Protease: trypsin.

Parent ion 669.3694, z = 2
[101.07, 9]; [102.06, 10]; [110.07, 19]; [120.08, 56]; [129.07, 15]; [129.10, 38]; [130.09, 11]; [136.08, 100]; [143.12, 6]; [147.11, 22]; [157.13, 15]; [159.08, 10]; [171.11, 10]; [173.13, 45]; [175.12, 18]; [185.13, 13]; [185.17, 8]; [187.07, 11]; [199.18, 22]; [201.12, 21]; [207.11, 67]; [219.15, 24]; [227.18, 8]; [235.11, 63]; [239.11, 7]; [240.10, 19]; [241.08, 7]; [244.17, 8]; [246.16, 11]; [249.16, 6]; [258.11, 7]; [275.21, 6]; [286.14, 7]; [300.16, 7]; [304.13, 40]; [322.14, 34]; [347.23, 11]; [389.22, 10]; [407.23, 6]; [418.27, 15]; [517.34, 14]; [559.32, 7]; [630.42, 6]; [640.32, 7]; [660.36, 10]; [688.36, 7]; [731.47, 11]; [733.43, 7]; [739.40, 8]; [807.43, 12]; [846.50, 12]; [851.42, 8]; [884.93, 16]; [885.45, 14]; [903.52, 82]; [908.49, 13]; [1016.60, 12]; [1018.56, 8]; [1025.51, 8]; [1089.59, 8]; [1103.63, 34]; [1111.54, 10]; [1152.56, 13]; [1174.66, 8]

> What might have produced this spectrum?
YASIGDTIVATVK 0.99

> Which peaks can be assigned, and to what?
129.10 (y1-H2O+) | 130.09 (y1-NH3+) | 136.08 (imm Y) | 143.12 (int IG-CO) | 147.11 (y1+) | 159.08 (int AS) | 171.11 (int IG) | 173.13 (int SI-CO) | 201.12 (int SI) | 207.11 (a2+) | 235.11 (b2+) | 286.14 (int IGD) | 304.13 (b3-H2O+) | 322.14 (b3+) | 347.23 (y3+) | 418.27 (y4+) | 517.34 (y5+) | 630.42 (y6+) | 660.36 (precursor-H2O++) | 731.47 (y7+) | 846.50 (y8+) | 903.52 (y9+) | 1016.60 (y10+) | 1103.63 (y11+) | 1174.66 (y12+)

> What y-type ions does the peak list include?
y1, y3, y4, y5, y6, y7, y8, y9, y10, y11 and y12.

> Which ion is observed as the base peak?
It is imm Y at m/z 136.08: the immonium ion of tyrosine.